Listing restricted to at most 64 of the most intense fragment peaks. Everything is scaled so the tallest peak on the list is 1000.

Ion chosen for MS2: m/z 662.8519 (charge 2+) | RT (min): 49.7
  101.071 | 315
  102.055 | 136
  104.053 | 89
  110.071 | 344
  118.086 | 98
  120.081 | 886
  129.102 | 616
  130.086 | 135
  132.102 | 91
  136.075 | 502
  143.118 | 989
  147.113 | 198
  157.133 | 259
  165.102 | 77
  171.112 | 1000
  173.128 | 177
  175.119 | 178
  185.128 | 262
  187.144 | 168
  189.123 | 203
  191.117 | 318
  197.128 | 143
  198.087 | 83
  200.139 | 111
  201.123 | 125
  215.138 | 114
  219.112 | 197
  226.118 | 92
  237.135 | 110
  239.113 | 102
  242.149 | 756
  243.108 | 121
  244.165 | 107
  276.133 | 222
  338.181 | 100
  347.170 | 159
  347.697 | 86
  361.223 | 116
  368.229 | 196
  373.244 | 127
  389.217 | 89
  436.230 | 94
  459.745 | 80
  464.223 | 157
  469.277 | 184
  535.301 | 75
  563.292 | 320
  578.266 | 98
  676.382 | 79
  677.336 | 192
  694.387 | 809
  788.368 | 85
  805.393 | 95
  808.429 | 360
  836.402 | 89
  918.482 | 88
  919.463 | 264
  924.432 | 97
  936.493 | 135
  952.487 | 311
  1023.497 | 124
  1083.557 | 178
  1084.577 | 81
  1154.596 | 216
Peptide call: AVAFQNPQTHVI
How sure: very strong, 99%
Elemental formula: C60H93N17O17
Monoisotopic mass: 1323.6935 Da
Mass error: -3.2 ppm
Protein match: Cytochrome b-c1 complex subunit 2, mitochondrial (UQCRC2, P22695)
Taxon: Homo sapiens
Observed mass: 1323.689 Da
Explained peaks:
  101.071 | 315 imm(Q)
  102.055 | 136 unassigned
  104.053 | 89 unassigned
  110.071 | 344 imm(H)
  118.086 | 98 unassigned
  120.081 | 886 imm(F)
  129.102 | 616 unassigned
  130.086 | 135 unassigned
  132.102 | 91 y1
  136.075 | 502 unassigned
  143.118 | 989 a2
  147.113 | 198 unassigned
  157.133 | 259 unassigned
  165.102 | 77 unassigned
  171.112 | 1000 b2
  173.128 | 177 unassigned
  175.119 | 178 unassigned
  185.128 | 262 unassigned
  187.144 | 168 unassigned
  189.123 | 203 unassigned
  191.117 | 318 int. AF-CO
  197.128 | 143 unassigned
  198.087 | 83 unassigned
  200.139 | 111 unassigned
  201.123 | 125 unassigned
  215.138 | 114 unassigned
  219.112 | 197 int. AF
  226.118 | 92 int. PQ
  237.135 | 110 int. HV
  239.113 | 102 int. TH
  242.149 | 756 b3
  243.108 | 121 int. QN
  244.165 | 107 unassigned
  276.133 | 222 int. FQ
  338.181 | 100 int. THV
  347.170 | 159 int. AFQ
  347.697 | 86 y6++
  361.223 | 116 a4
  368.229 | 196 y3
  373.244 | 127 unassigned
  389.217 | 89 b4
  436.230 | 94 unassigned
  459.745 | 80 y8-H2O++
  464.223 | 157 int. PQTH
  469.277 | 184 y4
  535.301 | 75 unassigned
  563.292 | 320 int. PQTHV
  578.266 | 98 unassigned
  676.382 | 79 y6-H2O
  677.336 | 192 unassigned
  694.387 | 809 y6
  788.368 | 85 unassigned
  805.393 | 95 unassigned
  808.429 | 360 y7
  836.402 | 89 unassigned
  918.482 | 88 y8-H2O
  919.463 | 264 y8-NH3
  924.432 | 97 unassigned
  936.493 | 135 y8
  952.487 | 311 unassigned
  1023.497 | 124 unassigned
  1083.557 | 178 y9
  1084.577 | 81 unassigned
  1154.596 | 216 y10

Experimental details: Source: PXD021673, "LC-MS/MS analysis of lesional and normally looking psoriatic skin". Sample: Homo sapiens. The sample: material: healthy skin; clinical group: healthy volunteer. Protease used: trypsin. Recorded with HCD fragmentation (instrument: Q Exactive).